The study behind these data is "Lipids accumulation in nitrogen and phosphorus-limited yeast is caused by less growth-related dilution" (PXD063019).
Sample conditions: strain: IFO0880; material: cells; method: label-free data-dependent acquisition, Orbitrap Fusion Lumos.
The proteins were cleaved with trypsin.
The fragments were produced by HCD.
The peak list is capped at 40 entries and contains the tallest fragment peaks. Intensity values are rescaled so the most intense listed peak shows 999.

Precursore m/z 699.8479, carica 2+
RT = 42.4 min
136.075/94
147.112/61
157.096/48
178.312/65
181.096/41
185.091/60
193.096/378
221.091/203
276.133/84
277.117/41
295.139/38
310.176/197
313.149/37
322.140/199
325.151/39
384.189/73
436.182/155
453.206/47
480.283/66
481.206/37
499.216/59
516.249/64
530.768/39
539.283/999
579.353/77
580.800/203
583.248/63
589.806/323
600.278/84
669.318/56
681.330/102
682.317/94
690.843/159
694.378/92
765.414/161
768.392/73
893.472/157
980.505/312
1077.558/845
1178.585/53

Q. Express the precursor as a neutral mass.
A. 1397.681 Da, i.e. (m/z − 1.00728) × 2.

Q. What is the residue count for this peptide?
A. 13 residues.

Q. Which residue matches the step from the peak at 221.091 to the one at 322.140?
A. The spacing comes out at 101.049. That corresponds to threonine (T), residue mass 101.048.

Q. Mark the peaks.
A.
* 136.075 = immonium Y
* 147.112 = y1
* 157.096 = int PS-CO
* 185.091 = int PS
* 193.096 = a2
* 221.091 = b2
* 295.139 = int PSQ-H2O
* 310.176 = y2
* 313.149 = int PSQ
* 322.140 = b3
* 384.189 = int PSQA
* 480.283 = y4
* 499.216 = int PSQAD
* 530.768 = y10-NH3++
* 539.283 = y10++
* 579.353 = y5
* 580.800 = y11-H2O++
* 589.806 = y11++
* 690.843 = parent-H2O++
* 694.378 = y6
* 765.414 = y7
* 893.472 = y8
* 980.505 = y9
* 1077.558 = y10

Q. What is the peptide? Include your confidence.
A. GYTPSQADVAVYK
Certainty: high

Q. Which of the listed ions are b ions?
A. b2 and b3.

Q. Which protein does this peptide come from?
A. Elongation factor 1-beta (Rt10032_c10g4307, A0A511KIT1, Rhodotorula toruloides), residues 27 to 39 (shared; other genes: 3).

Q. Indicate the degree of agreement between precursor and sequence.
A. Referenced to the computed m/z of 699.8486, the error is -1.0 ppm.

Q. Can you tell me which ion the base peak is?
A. The ion observed at m/z 539.283 is y10++. It represents the last 10 residues (PSQADVAVYK), charge 2+.